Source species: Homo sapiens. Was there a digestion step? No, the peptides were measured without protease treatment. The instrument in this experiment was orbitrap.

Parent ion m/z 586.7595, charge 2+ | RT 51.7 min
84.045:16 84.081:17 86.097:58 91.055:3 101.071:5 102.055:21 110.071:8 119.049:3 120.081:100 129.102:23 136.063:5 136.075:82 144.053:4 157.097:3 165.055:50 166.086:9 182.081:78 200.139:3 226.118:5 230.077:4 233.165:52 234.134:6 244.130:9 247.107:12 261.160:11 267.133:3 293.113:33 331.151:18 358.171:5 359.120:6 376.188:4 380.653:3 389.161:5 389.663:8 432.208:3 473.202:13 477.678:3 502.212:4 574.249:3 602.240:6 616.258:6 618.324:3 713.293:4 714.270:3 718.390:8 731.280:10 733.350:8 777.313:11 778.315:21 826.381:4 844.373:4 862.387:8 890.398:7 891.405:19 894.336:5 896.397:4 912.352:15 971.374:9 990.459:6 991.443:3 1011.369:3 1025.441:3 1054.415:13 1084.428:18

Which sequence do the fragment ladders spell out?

The precursor sits at m/z 586.7595 with charge 2+, so the neutral mass is 1171.504 Da.

y-ion ladder, read starting at the C-terminus, from H2O plus a proton (19.018):
y1 182.081: +163.063 = Y
y? 912.352: +730.271 = a gap, left open
y? 1025.441: +113.089 = L/I
Spacing between the final y ion and MH+: 147.07 = F

The b series is read from the N-terminus and starts from a proton (1.007):
b2 261.160: +260.153 = perhaps F + L/I (order unknown)
b3 376.188: +115.028 = D
b5 618.324: +242.136 = perhaps E + L/I, or K + N (order unknown)
b6 733.350: +115.026 = D
b7 862.387: +129.037 = E
b8 991.443: +129.056 = E
From: last b ion; to: whole peptide (MH+ - H2O); difference: 163.06 = Y

That gives FLD{242.136}DEEY; these steps do not settle the rest. L is written for L/I.

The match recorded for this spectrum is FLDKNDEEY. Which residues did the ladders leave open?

242.136 = KN (calculated 242.138)
Calculated mass 1171.503 Da; observed 1171.504 Da.

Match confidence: near certain, 99%
Identified fragments: y1 (182.08); y7 (912.35); y8 (1025.44); b2 (261.16); b3 (376.19); b5 (618.32); b6 (733.35); b7 (862.39); b8 (991.44); y2-18 (293.11); b4-17^2 (244.13); a2 (233.17); int(ND) (230.08); int(DKN) (358.17); int(NDE) (359.12); int(DKND) (473.20); immonium E-18 (84.05); immonium K-17 (84.08); immonium L/I (86.10); immonium E (102.06); immonium F (120.08); immonium Y (136.08)